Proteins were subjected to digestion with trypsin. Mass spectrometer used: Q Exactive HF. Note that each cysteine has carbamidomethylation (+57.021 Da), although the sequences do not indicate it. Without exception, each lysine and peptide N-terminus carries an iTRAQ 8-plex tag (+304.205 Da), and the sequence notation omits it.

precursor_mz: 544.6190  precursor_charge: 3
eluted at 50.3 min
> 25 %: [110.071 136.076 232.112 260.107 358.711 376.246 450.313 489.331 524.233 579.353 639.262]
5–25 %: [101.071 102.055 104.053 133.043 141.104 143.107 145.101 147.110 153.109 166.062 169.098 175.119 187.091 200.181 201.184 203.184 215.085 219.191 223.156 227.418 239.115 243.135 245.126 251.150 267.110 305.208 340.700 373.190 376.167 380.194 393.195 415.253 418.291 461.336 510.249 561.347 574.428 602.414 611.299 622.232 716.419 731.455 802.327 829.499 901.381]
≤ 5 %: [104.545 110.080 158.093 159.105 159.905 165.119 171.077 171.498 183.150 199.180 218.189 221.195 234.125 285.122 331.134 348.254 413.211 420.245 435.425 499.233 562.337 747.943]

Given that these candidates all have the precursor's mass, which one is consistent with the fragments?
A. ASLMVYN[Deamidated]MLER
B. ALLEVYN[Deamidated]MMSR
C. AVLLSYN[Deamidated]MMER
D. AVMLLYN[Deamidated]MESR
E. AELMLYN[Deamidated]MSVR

Choice B (ALLEVYN[Deamidated]MMSR).

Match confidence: very strong
Labelled peaks: 175.119 = y_1, 393.195 = y_3, 524.233 = y_4, 639.262 = y_5, 802.327 = y_6, 901.381 = y_7, 376.246 = b_1, 489.331 = b_2, 602.414 = b_3, 731.455 = b_4, 158.093 = y_1-NH3, 245.126 = y_2-NH3, 376.167 = y_3-NH3, 622.232 = y_5-NH3, 348.254 = a_1, 461.336 = a_2, 574.428 = a_3, 102.055 = imm. E, 104.053 = imm. M, 136.076 = imm. Y